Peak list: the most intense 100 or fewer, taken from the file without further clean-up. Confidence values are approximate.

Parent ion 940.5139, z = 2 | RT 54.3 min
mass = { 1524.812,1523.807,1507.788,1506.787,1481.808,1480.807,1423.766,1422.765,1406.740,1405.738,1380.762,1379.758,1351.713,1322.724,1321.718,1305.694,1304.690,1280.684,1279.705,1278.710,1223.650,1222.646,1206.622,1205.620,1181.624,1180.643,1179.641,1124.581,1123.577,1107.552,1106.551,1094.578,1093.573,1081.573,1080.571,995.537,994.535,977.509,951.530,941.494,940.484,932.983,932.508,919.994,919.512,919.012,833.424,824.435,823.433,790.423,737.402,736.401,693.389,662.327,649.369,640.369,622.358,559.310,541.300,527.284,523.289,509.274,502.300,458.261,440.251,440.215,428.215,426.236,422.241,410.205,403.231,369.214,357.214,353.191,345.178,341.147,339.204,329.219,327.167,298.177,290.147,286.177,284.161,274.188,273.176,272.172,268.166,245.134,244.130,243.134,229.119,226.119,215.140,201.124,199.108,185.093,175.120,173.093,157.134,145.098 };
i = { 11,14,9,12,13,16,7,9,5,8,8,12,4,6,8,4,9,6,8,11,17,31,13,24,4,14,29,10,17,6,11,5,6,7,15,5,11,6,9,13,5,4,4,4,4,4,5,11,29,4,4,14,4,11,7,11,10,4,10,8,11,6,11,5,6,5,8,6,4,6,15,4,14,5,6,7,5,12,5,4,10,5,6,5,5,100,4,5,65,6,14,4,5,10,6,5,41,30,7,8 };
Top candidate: TAAITTVVEK(carb)SSFVIDR
Estimated probability: 0.90
Formula: C82H138N22O28; Share of listed intensity explained: 57%; Cleavages seen: 15 of 16; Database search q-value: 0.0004; Protein match: Uncharacterized protein (NITINOP_1582, A0A0S4KTC6); Species: Candidatus Nitrospira; Observed mass: 1879.013 Da
What each peak is: 175.12 -> y1 | 290.15 -> y2 | 403.23 -> y3 | 502.30 -> y4 | 649.37 -> y5 | 736.40 -> y6 | 823.43 -> y7 | 994.54 -> y8 | 1123.58 -> y9 | 1222.65 -> y10 | 1321.72 -> y11 | 1422.77 -> y12 | 1523.81 -> y13 | 173.09 -> b2 | 244.13 -> b3 | 357.21 -> b4 | 458.26 -> b5 | 559.31 -> b6 | 977.51 -> y8-NH3 | 1106.55 -> y9-NH3 | 1205.62 -> y10-NH3 | 1304.69 -> y11-NH3 | 1405.74 -> y12-NH3 | 1506.79 -> y13-NH3 | 226.12 -> b3-H2O | 339.20 -> b4-H2O | 440.25 -> b5-H2O | 541.30 -> b6-H2O | 640.37 -> b7-H2O | 145.10 -> a2 | 329.22 -> a4 | 201.12 -> internal-TV | 215.14 -> internal-IT | 229.12 -> internal-VE | 268.17 -> internal-AIT-H2O | 286.18 -> internal-AIT | 245.13 -> b3 iso1 | 737.40 -> y6 iso1 | 824.44 -> y7 iso1 | 995.54 -> y8 iso1 | 1107.55 -> y9-NH3 iso1 | 1124.58 -> y9 iso1 | 1206.62 -> y10-NH3 iso1 | 1223.65 -> y10 iso1 | 1305.69 -> y11-NH3 iso1 | 1322.72 -> y11 iso1 | 1406.74 -> y12-NH3 iso1 | 1423.77 -> y12 iso1 | 1507.79 -> y13-NH3 iso1 | 1524.81 -> y13 iso1

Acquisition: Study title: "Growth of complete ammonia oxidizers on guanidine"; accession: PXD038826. Sample organism: Candidatus Nitrospira inopinata. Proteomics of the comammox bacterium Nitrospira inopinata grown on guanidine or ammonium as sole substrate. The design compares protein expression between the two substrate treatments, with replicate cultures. Cells lysed in urea/thiourea, reduced with DTT, alkylated with iodoacetamide, trypsin digested, desalted on C18 ZipTips; nanoLC-MS on Q Exactive HF, Orbitrap MS 350-1550 m/z at 120,000 resolution. enzyme=trypsin. Recorded with HCD fragmentation (instrument: Q Exactive HF).